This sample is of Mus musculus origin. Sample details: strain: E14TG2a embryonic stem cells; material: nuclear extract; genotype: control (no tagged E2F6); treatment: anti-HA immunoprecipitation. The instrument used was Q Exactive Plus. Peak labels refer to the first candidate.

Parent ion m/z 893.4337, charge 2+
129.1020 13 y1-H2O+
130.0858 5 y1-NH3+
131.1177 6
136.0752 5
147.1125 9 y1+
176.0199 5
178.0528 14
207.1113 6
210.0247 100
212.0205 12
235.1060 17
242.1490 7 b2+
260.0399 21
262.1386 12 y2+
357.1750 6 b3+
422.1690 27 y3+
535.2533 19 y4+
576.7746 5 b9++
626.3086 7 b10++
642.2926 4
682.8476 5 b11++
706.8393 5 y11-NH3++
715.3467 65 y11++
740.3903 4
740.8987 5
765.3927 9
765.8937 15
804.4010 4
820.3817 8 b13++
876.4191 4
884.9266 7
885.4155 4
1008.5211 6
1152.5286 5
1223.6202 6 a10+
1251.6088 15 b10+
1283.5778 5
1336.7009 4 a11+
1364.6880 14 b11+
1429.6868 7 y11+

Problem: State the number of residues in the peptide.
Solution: Peptide length = 14 residues.

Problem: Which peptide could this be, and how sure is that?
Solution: LQDPHEREFVLC[Carbamidomethyl]DK
Match confidence: 0.99

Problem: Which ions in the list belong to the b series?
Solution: b2, b3, b9, b10, b11 and b13.

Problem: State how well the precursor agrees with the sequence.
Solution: The calculated m/z comes out at 893.4331, for an error of +0.7 ppm.

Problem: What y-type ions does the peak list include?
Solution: y1, y2, y3, y4 and y11.

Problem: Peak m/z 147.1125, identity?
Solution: Peak at m/z 147.1125, assigned y1+: the last residue (K), charge 1+.